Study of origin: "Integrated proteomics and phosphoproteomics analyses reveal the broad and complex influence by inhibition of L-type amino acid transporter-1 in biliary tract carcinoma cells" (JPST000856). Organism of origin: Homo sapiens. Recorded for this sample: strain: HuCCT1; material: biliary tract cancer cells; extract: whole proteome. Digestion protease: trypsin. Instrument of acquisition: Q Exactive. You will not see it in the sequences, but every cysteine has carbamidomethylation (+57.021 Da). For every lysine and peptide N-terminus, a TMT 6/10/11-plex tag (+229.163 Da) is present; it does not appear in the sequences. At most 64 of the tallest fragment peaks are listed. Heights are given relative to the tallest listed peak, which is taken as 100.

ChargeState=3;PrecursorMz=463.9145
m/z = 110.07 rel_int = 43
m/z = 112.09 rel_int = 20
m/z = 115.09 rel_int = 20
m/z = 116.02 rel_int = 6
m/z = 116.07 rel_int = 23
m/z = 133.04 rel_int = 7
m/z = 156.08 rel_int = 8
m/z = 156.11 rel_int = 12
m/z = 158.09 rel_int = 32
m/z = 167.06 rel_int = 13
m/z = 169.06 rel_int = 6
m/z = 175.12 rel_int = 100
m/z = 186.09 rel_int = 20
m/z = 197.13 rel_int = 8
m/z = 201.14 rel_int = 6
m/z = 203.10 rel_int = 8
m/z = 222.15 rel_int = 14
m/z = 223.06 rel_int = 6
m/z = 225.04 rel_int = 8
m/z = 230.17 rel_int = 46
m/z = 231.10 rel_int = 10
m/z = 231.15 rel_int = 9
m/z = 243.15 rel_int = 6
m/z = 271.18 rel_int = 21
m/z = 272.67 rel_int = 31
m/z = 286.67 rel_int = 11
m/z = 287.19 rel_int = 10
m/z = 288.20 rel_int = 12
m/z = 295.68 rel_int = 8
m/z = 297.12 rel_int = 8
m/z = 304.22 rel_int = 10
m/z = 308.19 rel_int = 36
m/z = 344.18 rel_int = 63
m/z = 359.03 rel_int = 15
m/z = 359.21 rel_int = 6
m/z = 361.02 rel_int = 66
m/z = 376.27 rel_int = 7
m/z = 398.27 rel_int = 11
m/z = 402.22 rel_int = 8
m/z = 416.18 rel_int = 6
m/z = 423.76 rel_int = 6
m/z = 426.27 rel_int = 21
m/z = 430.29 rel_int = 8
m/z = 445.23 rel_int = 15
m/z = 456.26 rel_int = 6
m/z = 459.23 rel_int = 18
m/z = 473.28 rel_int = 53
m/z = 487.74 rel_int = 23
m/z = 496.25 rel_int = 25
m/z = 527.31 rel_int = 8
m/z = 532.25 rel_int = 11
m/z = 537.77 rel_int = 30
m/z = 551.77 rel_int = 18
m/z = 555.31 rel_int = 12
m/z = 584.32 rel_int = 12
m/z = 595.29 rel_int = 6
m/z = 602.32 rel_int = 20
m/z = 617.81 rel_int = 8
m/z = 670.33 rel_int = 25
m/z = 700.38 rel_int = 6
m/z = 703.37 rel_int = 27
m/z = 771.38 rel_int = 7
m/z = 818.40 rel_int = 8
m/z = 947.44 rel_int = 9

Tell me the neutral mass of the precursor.
1388.722 Da, which is the difference m/z − 1.00728 multiplied by 3.

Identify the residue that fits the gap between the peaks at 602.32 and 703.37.
Measured gap 101.05 versus residue mass 101.05: a match to threonine (T).

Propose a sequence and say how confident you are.
* GREDTEGQIR, probability 0.99

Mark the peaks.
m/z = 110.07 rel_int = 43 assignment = unknown
m/z = 112.09 rel_int = 20 assignment = imm(R-NH3)
m/z = 115.09 rel_int = 20 assignment = unknown
m/z = 116.02 rel_int = 6 assignment = unknown
m/z = 116.07 rel_int = 23 assignment = unknown
m/z = 133.04 rel_int = 7 assignment = unknown
m/z = 156.08 rel_int = 8 assignment = unknown
m/z = 156.11 rel_int = 12 assignment = unknown
m/z = 158.09 rel_int = 32 assignment = y1-NH3
m/z = 167.06 rel_int = 13 assignment = unknown
m/z = 169.06 rel_int = 6 assignment = unknown
m/z = 175.12 rel_int = 100 assignment = y1
m/z = 186.09 rel_int = 20 assignment = internal-GQ
m/z = 197.13 rel_int = 8 assignment = unknown
m/z = 201.14 rel_int = 6 assignment = unknown
m/z = 203.10 rel_int = 8 assignment = internal-TE-CO
m/z = 222.15 rel_int = 14 assignment = b2++
m/z = 223.06 rel_int = 6 assignment = unknown
m/z = 225.04 rel_int = 8 assignment = unknown
m/z = 230.17 rel_int = 46 assignment = whole tag
m/z = 231.10 rel_int = 10 assignment = internal-TE
m/z = 231.15 rel_int = 9 assignment = unknown
m/z = 243.15 rel_int = 6 assignment = unknown
m/z = 271.18 rel_int = 21 assignment = y2-NH3
m/z = 272.67 rel_int = 31 assignment = unknown
m/z = 286.67 rel_int = 11 assignment = b3++
m/z = 287.19 rel_int = 10 assignment = b1
m/z = 288.20 rel_int = 12 assignment = y2
m/z = 295.68 rel_int = 8 assignment = unknown
m/z = 297.12 rel_int = 8 assignment = unknown
m/z = 304.22 rel_int = 10 assignment = unknown
m/z = 308.19 rel_int = 36 assignment = unknown
m/z = 344.18 rel_int = 63 assignment = b4++
m/z = 359.03 rel_int = 15 assignment = unknown
m/z = 359.21 rel_int = 6 assignment = unknown
m/z = 361.02 rel_int = 66 assignment = unknown
m/z = 376.27 rel_int = 7 assignment = unknown
m/z = 398.27 rel_int = 11 assignment = unknown
m/z = 402.22 rel_int = 8 assignment = unknown
m/z = 416.18 rel_int = 6 assignment = internal-TEGQ
m/z = 423.76 rel_int = 6 assignment = unknown
m/z = 426.27 rel_int = 21 assignment = b2-NH3
m/z = 430.29 rel_int = 8 assignment = unknown
m/z = 445.23 rel_int = 15 assignment = unknown
m/z = 456.26 rel_int = 6 assignment = y4-NH3
m/z = 459.23 rel_int = 18 assignment = b6++
m/z = 473.28 rel_int = 53 assignment = y4
m/z = 487.74 rel_int = 23 assignment = b7++
m/z = 496.25 rel_int = 25 assignment = unknown
m/z = 527.31 rel_int = 8 assignment = unknown
m/z = 532.25 rel_int = 11 assignment = unknown
m/z = 537.77 rel_int = 30 assignment = unknown
m/z = 551.77 rel_int = 18 assignment = b8++
m/z = 555.31 rel_int = 12 assignment = b3-NH3
m/z = 584.32 rel_int = 12 assignment = y5-H2O
m/z = 595.29 rel_int = 6 assignment = unknown
m/z = 602.32 rel_int = 20 assignment = y5
m/z = 617.81 rel_int = 8 assignment = unknown
m/z = 670.33 rel_int = 25 assignment = b4-NH3
m/z = 700.38 rel_int = 6 assignment = unknown
m/z = 703.37 rel_int = 27 assignment = y6
m/z = 771.38 rel_int = 7 assignment = b5-NH3
m/z = 818.40 rel_int = 8 assignment = y7
m/z = 947.44 rel_int = 9 assignment = y8

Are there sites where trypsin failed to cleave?
missed=1; after R2.

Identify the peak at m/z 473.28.
Peak at m/z 473.28, assigned y4: the last 4 residues (GQIR), charge 1+.

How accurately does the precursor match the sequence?
By calculation the m/z is 463.9143, which means an error of +0.4 ppm.